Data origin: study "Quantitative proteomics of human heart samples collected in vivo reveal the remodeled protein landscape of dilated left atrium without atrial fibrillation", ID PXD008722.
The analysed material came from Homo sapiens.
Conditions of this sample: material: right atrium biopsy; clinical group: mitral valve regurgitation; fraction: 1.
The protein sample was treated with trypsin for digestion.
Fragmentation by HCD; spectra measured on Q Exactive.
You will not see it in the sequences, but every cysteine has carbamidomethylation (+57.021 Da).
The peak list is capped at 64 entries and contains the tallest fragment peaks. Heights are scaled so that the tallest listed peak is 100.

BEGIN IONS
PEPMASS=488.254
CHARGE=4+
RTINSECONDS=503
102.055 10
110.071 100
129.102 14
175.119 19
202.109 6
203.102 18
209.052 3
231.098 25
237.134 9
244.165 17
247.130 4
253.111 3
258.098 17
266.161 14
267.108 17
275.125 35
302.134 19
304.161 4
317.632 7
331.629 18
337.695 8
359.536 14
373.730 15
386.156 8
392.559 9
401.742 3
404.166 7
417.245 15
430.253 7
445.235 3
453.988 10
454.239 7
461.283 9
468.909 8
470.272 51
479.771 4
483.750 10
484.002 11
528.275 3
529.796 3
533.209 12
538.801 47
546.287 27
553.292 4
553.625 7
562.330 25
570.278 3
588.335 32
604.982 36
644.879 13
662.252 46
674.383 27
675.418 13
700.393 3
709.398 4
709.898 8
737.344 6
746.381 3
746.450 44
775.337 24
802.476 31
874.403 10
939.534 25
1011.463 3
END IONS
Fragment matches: 175.119 is y1, 304.161 is y2, 417.245 is y3, 546.287 is y4, 674.383 is y5, 337.695 is y5^2+, 802.476 is y6, 401.742 is y6^2+, 939.534 is y7, 470.272 is y7^2+, 538.801 is y8^2+, 359.536 is y8^3+, 588.335 is y9^2+, 392.559 is y9^3+, 644.879 is y10^2+, 430.253 is y10^3+, 709.398 is y11^2+, 604.982 is y14^3+, 453.988 is y14^4+, 275.125 is b2, 404.166 is b3, 533.209 is b4, 267.108 is b4^2+, 662.252 is b5, 331.629 is b5^2+, 775.337 is b6, 874.403 is b7, 1011.463 is b8, 468.909 is b11^3+, 528.275 is y4-18, 529.796 is y8-18^2+, 700.393 is y11-18^2+, 386.156 is b3-18, 247.130 is a2, 483.750 is precursor-18^4+, 484.002 is precursor-17^4+, 237.134 is VH internal, 266.161 is HK internal, 102.055 is imm. E, 110.071 is imm. H, 454.239 is y14^4+ 13C
Potential peptides:
#1 HHEEEIVHHKKEIER: 0.99
Modifications: none
Formula: C84H132N28O26
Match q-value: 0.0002
Protein's organism: Homo sapiens
Observed mass: 1948.987 Da
Likely interfering peptide: TEALTSAKR (2+), giving 231.098 is b2, 302.134 is b3, 461.283 is y4, 562.330 is y5, 675.418 is y6, 746.450 is y7